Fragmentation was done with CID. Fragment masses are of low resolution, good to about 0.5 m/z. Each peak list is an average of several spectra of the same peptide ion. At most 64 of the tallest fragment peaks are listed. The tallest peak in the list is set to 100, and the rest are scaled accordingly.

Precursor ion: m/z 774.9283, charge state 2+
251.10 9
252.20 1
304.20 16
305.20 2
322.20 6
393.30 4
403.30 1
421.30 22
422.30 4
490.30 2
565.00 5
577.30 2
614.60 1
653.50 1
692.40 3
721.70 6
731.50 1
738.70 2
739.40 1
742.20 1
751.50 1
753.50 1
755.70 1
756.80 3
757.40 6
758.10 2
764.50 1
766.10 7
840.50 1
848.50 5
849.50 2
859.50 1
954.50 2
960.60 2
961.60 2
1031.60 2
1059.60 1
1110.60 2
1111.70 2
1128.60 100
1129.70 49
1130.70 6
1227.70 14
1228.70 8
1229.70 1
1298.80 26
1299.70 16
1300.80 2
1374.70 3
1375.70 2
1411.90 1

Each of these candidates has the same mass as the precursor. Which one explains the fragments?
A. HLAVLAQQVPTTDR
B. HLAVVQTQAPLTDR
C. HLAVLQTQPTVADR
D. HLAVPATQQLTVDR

Candidate D, HLAVPATQQLTVDR.

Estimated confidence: 0.99
Annotation: {"y10": 1128.60, "y10 isotope": 1129.70, "y12": 1298.80, "b4": 421.30, "y12 isotope": 1299.70, "b3-H2O": 304.20, "y11": 1227.70, "b2": 251.10, "y11 isotope": 1228.70, "precursor-H2O++": 766.10, "b3": 322.20, "y10++": 565.00, "a4": 393.30, "b4 isotope": 422.30, "b13": 1374.70, "y10-H2O": 1110.60, "y10-H2O isotope": 1111.70, "b13 isotope": 1375.70, "b10": 1059.60, "b4-H2O": 403.30}